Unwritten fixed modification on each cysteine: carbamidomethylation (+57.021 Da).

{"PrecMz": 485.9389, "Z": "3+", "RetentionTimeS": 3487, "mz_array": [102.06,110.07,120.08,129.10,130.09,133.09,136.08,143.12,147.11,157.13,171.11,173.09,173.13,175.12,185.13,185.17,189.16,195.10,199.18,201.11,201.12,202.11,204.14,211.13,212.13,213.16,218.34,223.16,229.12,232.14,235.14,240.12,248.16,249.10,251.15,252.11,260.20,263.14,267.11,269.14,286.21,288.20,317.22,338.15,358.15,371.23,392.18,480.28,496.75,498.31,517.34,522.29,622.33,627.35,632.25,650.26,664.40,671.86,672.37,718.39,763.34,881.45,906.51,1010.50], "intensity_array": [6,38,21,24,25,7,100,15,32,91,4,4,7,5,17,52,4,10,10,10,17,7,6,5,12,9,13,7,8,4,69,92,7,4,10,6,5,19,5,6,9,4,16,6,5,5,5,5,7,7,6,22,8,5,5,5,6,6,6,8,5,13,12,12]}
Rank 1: IVAEHNQFSLGIK (prob. 0.99)
Chemical formula: C66H106N18O19; Matched intensity: 31%; Bond coverage: 9 of 12; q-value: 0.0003; Order taken from the database: A3-E4, N6-Q7, S9-L10
Peak annotations: 102.06 is imm. E; 110.07 is imm. H; 120.08 is imm. F; 129.10 is y_1-H2O; 130.09 is y_1-NH3; 147.11 is y_1; 185.17 is a_2; 213.16 is b_2; 260.20 is y_2; 317.22 is y_3; 338.15 is internal-AEH; 371.23 is internal-SLGI; 517.34 is y_5; 522.29 is y_9^2; 622.33 is y_11^2; 664.40 is y_6; 671.86 is y_12^2; 672.37 is y_12^2 iso1; 906.51 is y_8
Further peaks fit a co-eluting peptide: AIYVEYGYHITK, 3+, precursor 486.25. Ions: 185.13 is b_2; 248.16 is y_2; 498.31 is y_4; 718.39 is y_6; 881.45 is y_7; 1010.50 is y_8

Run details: The sample was sourced from Homo sapiens. Sample conditions: strain: U2OS; material: cells; treatment: MG132 (proteasome inhibitor); dose: 10 µM; time: 4 h; medium: DMEM with 10% fetal bovine serum; extract: diGly (K-ε-GG) antibody enrichment; fraction: pool P2. Digested with trypsin. The peptide ions were fragmented by HCD; the mass spectrometer was Q Exactive.